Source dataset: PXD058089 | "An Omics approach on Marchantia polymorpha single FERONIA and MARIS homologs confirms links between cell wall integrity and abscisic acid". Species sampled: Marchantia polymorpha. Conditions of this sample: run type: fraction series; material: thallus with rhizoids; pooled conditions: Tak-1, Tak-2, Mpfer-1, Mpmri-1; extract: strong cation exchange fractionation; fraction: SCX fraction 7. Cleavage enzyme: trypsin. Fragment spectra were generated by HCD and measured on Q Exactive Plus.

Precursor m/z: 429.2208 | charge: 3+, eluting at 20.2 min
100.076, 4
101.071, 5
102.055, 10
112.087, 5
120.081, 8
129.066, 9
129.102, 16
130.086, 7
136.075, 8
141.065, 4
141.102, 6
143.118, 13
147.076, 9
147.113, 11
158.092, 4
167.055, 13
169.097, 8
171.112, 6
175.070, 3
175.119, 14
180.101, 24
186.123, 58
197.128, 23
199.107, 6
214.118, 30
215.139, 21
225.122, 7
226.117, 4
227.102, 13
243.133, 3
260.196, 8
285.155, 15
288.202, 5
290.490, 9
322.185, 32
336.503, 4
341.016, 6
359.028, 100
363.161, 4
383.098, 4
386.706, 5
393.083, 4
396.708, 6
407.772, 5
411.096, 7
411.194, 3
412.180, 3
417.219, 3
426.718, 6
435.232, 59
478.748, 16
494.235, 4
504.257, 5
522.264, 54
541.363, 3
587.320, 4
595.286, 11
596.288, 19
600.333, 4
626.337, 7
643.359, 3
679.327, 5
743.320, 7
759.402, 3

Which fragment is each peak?
y7^2 at 435.232 | y9^2 at 522.264 | y5^2 at 322.185 | a2 at 215.139 | y8^2 at 478.748 | y1 at 175.119 | a1 at 102.055 | b2-18 at 225.122 | y5-17 at 626.337 | y7-17^2 at 426.718 | immonium R-17 at 112.087 | y6^2 at 386.706 | y1-17 at 158.092 | y5 at 643.359 | b2 at 243.133

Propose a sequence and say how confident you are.
ELSSPEPTNRR
Confidence in the match: very high
Runners-up: none found